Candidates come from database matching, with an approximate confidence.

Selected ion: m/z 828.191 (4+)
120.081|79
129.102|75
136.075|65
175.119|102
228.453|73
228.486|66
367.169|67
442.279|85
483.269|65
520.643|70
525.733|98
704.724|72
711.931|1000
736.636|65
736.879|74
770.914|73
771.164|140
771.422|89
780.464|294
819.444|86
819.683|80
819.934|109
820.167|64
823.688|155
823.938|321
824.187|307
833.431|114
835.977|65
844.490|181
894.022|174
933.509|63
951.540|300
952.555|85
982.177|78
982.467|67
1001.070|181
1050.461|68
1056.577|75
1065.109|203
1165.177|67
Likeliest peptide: QTHQQETQSIQVDVQHPALIPVLRPYQR (prob. 90%)
Mods: none
Molecular formula: C145H233N45O44
Share of listed intensity explained: 73%
Source protein: E3 ubiquitin-protein ligase SHPRH (SHPRH, Q149N8)
Residues: 282-309
Stretches of unproven order: Q1-T2, Q4-I10, P17-Q27
Marked peaks:
120.081|79 = ?
129.102|75 = ?
136.075|65 = immonium Y
175.119|102 = y1
228.453|73 = ?
228.486|66 = ?
367.169|67 = b3
442.279|85 = ?
483.269|65 = ?
520.643|70 = y13³⁺
525.733|98 = b9-H2O²⁺
704.724|72 = ?
711.931|1000 = y12²⁺
736.636|65 = ?
736.879|74 = ?
770.914|73 = y26⁴⁺
771.164|140 = y26⁴⁺ 13C
771.422|89 = y26⁴⁺ 13C2
780.464|294 = y13²⁺
819.444|86 = ?
819.683|80 = ?
819.934|109 = ?
820.167|64 = ?
823.688|155 = p-H2O⁴⁺
823.938|321 = p-NH3⁴⁺
824.187|307 = p-NH3⁴⁺ 13C
833.431|114 = ?
835.977|65 = y14-NH3²⁺
844.490|181 = y14²⁺
894.022|174 = y15²⁺
933.509|63 = ?
951.540|300 = y16²⁺
952.555|85 = ?
982.177|78 = ?
982.467|67 = ?
1001.070|181 = y17²⁺
1050.461|68 = b9-H2O
1056.577|75 = y18-NH3²⁺
1065.109|203 = y18²⁺
1165.177|67 = ?

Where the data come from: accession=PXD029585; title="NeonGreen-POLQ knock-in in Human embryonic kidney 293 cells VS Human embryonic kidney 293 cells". The biological source of the sample is Homo sapiens. The sample: strain: HEK-293T; material: nuclear extract; extract: mNeonGreen-Trap immunoprecipitation. Proteins were cut into peptides with trypsin. The instrument was Orbitrap Exploris 480, and the fragmentation method was HCD.